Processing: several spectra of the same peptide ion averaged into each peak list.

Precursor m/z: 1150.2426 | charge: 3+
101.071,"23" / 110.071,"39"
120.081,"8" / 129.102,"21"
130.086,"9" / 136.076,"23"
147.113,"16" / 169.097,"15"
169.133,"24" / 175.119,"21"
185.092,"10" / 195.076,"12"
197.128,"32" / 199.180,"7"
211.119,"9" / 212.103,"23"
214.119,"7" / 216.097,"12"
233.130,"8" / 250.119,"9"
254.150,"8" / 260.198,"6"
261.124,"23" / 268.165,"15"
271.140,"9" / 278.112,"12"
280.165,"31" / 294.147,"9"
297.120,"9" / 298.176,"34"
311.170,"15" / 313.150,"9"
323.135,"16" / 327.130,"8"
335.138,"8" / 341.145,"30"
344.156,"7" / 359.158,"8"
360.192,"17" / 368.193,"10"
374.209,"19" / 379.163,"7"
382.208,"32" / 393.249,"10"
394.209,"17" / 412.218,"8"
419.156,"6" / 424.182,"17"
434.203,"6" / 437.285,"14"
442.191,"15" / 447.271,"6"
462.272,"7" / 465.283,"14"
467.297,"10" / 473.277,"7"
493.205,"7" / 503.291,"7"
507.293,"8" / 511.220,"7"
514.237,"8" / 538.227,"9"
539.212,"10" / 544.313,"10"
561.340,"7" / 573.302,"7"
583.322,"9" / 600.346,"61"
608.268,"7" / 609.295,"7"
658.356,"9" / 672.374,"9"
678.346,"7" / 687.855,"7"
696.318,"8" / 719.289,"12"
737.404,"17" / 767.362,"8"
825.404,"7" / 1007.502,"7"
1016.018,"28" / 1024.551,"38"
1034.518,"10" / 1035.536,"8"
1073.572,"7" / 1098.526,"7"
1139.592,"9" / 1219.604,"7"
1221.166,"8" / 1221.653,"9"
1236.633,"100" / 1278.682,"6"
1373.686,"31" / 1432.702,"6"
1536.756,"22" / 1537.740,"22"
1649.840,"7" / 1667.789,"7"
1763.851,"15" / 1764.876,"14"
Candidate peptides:
  ETQTNYGVN(+0.98)PVTLPAVNIYHPDSSIHPGGLTR - likely
  ETQTNYGVNPVTLPAVN(+0.98)IYHPDSSIHPGGLTR - long shot
These differ only in where the modification sits.
Peak labels for the first candidate: 101.07 is immonium Q, 110.07 is immonium H, 136.08 is immonium Y, 175.12 is y_1+, 212.10 is internal PGG, 268.17 is internal PAV, 280.17 is internal PVT-H2O, 298.18 is internal PVT, 335.14 is internal NYG, 341.15 is b_3-H2O+, 344.16 is internal QTN, 359.16 is b_3+, 360.19 is y_7-H2O++, 379.16 is internal TNY, 382.21 is internal PAVN, 434.20 is internal NYGV, 442.19 is b_4-H2O+, 503.29 is y_5+, 583.32 is y_6-NH3+, 600.35 is y_6+, 658.36 is internal PAVNIY, 678.35 is y_13-H2O++, 719.29 is b_6-H2O+, 737.40 is y_7+, 825.40 is y_15++, 1007.50 is y_10-NH3+, 1016.02 is y_19++, 1024.55 is y_10+, 1098.53 is b_20-NH3++, 1139.59 is y_11+, 1219.60 is y_12-NH3+, 1221.17 is y_23++, 1221.65 is y_23++ isotope, 1236.63 is y_12+, 1278.68 is y_24++, 1373.69 is y_13+, 1536.76 is y_14+, 1537.74 is y_14+ isotope, 1649.84 is y_15+, 1667.79 is b_16-H2O+, 1763.85 is y_16+, 1764.88 is y_16+ isotope

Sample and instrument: The sample analysed here came from Escherichia coli. The spectra were recorded with HCD fragmentation.